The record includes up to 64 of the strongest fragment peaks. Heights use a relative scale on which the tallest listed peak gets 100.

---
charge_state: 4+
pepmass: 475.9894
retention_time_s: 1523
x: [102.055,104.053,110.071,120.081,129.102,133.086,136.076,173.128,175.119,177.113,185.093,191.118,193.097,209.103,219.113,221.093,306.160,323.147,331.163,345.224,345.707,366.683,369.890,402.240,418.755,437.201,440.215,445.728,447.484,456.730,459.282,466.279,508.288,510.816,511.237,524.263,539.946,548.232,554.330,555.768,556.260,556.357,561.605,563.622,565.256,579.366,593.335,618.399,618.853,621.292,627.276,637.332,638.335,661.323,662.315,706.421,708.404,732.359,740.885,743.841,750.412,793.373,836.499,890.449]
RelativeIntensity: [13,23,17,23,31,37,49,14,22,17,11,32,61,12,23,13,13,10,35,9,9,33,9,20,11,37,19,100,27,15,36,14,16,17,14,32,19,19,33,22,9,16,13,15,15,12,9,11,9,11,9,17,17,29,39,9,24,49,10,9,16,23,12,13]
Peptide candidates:
* DPAHDEESALKEIYKR - confident, 99%
PTMs: none | Matched intensity: 22% | Observed mass: 1899.928 Da | Order not fixed by the main ion series: D1-P2, D5-E6, A9-L10, Y14-K15
Interpreted peaks: 175.119 [y(1) +R], 466.279 [y(3) +YK], 579.366 [y(4) +I], 708.404 [y(5) +E], 836.499 [y(6) +K], 418.755 [y(6) 2+], 510.816 [y(8) 2+ +AL], 554.330 [y(9) 2+ +S], 369.890 [y(9) 3+], 618.853 [y(10) 2+ +E], 740.885 [y(12) 2+ +DE], 539.946 [y(13) 3+ +H], 563.622 [y(14) 3+ +A], 185.093 [a(2)], 102.055 [immonium E], 110.071 [immonium H], 136.076 [immonium Y]

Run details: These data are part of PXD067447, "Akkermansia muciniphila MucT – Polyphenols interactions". The specimen is from Akkermansia muciniphila ATCC BAA-835. The sample was digested using trypsin. The measurements used Orbitrap Exploris 480 as the mass spectrometer and HCD for fragmentation.